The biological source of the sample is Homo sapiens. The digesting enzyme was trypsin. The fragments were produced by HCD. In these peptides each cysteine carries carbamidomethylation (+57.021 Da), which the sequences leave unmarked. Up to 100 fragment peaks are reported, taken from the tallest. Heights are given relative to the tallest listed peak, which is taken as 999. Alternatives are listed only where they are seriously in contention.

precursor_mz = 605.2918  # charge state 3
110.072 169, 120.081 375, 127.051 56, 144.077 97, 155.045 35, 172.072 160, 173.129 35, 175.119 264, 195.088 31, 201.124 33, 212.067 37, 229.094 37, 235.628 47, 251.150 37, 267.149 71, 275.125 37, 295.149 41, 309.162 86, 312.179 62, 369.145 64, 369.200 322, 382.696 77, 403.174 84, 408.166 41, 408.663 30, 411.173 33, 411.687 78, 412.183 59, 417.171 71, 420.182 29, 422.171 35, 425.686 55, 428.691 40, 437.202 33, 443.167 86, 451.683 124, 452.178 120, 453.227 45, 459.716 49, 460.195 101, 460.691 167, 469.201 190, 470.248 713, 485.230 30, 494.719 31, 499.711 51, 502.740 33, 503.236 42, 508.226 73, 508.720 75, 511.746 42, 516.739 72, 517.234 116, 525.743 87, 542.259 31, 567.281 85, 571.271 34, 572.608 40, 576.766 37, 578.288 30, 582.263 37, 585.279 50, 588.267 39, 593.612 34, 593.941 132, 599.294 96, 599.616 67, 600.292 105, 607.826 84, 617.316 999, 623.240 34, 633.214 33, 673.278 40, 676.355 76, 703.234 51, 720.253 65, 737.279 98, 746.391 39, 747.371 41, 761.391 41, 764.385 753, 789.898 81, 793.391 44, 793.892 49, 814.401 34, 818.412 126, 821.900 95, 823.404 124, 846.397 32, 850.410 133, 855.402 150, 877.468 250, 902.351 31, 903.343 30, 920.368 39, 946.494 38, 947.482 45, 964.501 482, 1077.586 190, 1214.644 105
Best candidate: NGGSM[+15.9949]HHLSLFFTGHR
Est. probability: 99%
Modifications: oxidation on M5; Molecular formula: C79H116N26O22S; Share of listed intensity explained: 74%; Bond coverage: 14 of 15; Order not fixed by the main ion series: S4-M5
Identified fragments: 110.072 = Imm-H, 120.081 = Imm-F, 144.077 = a2, 155.045 = b2-NH3, 172.072 = b2, 173.129 = int LS-CO, 175.119 = y1, 195.088 = int GH, 201.124 = int LS, 212.067 = b3-NH3, 229.094 = b3, 235.628 = y4 2+, 251.150 = int HL, 275.125 = int HH, 295.149 = y2-NH3, 309.162 = y5 2+, 312.179 = y2, 369.145 = b7 2+, 369.200 = y3, 382.696 = y6 2+, 417.171 = b8-NH3 2+, 425.686 = b8 2+, 460.195 = b9-H2O 2+, 460.691 = b9-NH3 2+, 469.201 = b9 2+, 470.248 = y4, 516.739 = b10-H2O 2+, 517.234 = b10-NH3 2+, 525.743 = b10 2+, 599.616 = prec-NH3 3+, 600.292 = y5-NH3, 607.826 = y10 2+, 617.316 = y5, 673.278 = b7-CH4SO, 676.355 = y11 2+, 720.253 = b7-NH3, 737.279 = b7, 761.391 = y13-CH4SO 2+, 764.385 = y6, 789.898 = y14-CH4SO 2+, 793.391 = y13 2+, 793.892 = y13 2+ isotope, 818.412 = y15-CH4SO 2+, 821.900 = y14 2+, 850.410 = y15 2+, 877.468 = y7, 920.368 = b9-NH3, 946.494 = y8-H2O, 947.482 = y8-NH3, 964.501 = y8, 1077.586 = y9, 1214.644 = y10